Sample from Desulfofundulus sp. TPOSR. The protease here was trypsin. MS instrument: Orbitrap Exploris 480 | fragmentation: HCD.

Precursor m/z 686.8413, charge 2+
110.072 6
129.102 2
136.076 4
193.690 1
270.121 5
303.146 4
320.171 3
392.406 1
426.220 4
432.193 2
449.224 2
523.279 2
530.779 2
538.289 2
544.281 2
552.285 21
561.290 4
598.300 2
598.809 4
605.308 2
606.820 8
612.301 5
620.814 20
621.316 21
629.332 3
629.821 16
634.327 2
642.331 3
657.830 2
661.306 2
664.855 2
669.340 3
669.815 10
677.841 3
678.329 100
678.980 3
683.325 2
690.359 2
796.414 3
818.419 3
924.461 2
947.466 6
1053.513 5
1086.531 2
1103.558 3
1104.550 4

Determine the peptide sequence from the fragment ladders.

The neutral mass of the precursor (m/z 686.8413, 2+) is 1371.668 Da.

y series, read from the C-terminus, starting from water plus a proton (19.018):
y2 270.121: +251.103 = perhaps H + N (order unknown)
y3 426.220: +156.099 = R
y5 683.325: +257.105 = perhaps A + W, or E + Q (order unknown)
y6 796.414: +113.089 = L/I
y7 924.461: +128.047 = Q
y8 1053.513: +129.052 = E
End of the y ladder to MH+: 319.16 = perhaps R + Y (order unknown)

b ladder, starting at 1.007 for a proton, read from the N-terminus:
b2 320.171: +319.164 = perhaps R + Y (order unknown)
b(n) 690.359: +370.188 = residues not identified by this step
b(n) 818.419: +128.060 = Q
b(n) 947.466: +129.047 = E
b(n) 1103.558: +156.092 = R
From the last b ion to the whole peptide (MH+ - H2O): 251.11 = perhaps H + N (order unknown)

Reading, N- to C-terminus: <319.164>EQLQER<251.103> (unresolved stretches are given as masses). Leu and Ile weigh the same, so both are written L.

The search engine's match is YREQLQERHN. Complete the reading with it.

319.164: YR, 319.164 by calculation
251.103: HN, 251.102 by calculation
Total: 1371.664 Da calculated, 1371.668 Da from the precursor.

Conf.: 99%
Peak assignments: immonium H (110.072), immonium Y (136.076), y2 (270.121), b2-NH3 (303.146), b2 (320.171), y3 (426.220), b3-NH3 (432.193), b8²⁺ (552.285), y9²⁺ (605.308), b9-NH3²⁺ (612.301), b9²⁺ (620.814), b9²⁺ M+1 (621.316), precursor-H2O²⁺ (677.841), precursor-NH3²⁺ (678.329), y5 (683.325), b5 (690.359), y6 (796.414), b6 (818.419), y7 (924.461), b7 (947.466), y8 (1053.513), b8-NH3 (1086.531), b8 (1103.558)